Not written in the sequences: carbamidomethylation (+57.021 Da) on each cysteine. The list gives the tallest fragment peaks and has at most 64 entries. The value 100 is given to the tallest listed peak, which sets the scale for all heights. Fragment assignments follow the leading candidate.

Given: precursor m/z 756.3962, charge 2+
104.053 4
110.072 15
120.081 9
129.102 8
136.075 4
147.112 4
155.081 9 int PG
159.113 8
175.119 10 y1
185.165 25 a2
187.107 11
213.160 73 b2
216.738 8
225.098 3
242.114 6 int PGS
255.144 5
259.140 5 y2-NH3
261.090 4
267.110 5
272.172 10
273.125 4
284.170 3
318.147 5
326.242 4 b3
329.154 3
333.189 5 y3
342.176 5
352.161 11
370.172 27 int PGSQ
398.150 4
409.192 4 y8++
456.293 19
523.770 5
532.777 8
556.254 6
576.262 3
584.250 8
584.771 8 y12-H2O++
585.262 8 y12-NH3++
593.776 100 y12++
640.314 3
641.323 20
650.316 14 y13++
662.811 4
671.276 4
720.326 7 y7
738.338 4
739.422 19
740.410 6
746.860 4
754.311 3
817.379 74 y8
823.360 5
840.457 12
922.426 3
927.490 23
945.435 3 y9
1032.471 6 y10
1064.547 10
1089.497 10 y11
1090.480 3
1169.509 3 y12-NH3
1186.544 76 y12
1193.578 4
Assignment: VLIPGSQPGSNEGTR
Certainty: almost certain
Modified residues: none; Molecular formula: C63H106N20O23; Theoretical neutral mass: 1510.7740 Da; Share of listed intensity explained: 61%; Cleavages seen: 9 of 14; Protein: Uncharacterized protein (QR46_2324, A0A132NUF4); Residues: 160-174; Residues the ladder does not order: V1-L2, G9-E12, G13-T14

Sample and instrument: organism=Giardia duodenalis assemblage B. Sample conditions: strain: WBC6; material: trophozoites; genotype: wild type (untransfected); medium: modified TYI-S-33. Protein cleavage by trypsin. Which instrument and fragmentation? Q Exactive HF and HCD.